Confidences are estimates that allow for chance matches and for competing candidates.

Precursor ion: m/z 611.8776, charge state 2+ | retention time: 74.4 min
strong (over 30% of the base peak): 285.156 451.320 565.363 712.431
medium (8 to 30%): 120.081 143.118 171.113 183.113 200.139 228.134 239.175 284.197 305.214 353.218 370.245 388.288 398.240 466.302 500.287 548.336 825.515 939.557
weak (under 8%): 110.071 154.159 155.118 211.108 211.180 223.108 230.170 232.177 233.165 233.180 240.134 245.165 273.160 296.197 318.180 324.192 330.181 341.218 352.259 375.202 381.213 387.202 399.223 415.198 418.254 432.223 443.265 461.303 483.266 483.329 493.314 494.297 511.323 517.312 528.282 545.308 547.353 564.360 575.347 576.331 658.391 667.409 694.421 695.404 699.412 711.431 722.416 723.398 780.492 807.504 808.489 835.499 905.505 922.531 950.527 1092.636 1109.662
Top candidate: IGLNLFNK(+304.21), firm
Molecular formula: C51[13C]7H96N12[15N]2O14
Monoisotopic mass: 1221.7406 Da
Precursor error: +0.0 ppm
Explained intensity: 74%
Bond coverage: 7 of 7
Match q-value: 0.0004
Residues the ladder does not order: none
Assigned peaks: y1 451.32, y2 565.36, y3 712.43, y4 825.52, y5 939.56, y7 1109.66, b2 171.11, b3 284.20, b4 398.24, b5 511.32, b6 658.39, y2-H2O 547.35, y2-NH3 548.34, y3-H2O 694.42, y3-NH3 695.40, y4-H2O 807.50, y4-NH3 808.49, y5-NH3 922.53, y7-NH3 1092.64, b4-NH3 381.21, b5-H2O 493.31, b5-NH3 494.30, a2 143.12, a4 370.25, a5 483.33, int. LN-CO 200.14, int. LN 228.13, int. GLN 285.16, int. LNL 341.22, int. NLF 375.20, imm F 120.08, intact tag 305.21

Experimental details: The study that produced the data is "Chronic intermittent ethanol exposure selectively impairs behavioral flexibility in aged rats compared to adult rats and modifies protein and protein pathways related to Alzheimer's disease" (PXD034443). Sample: Rattus norvegicus. Recorded for this sample: material: hippocampus; time: young adult (8 weeks old at start); tmt mix: ethanol gavage and water gavage rats; fraction: 18. For digestion, trypsin was used. For these measurements the instrument was Q Exactive HF.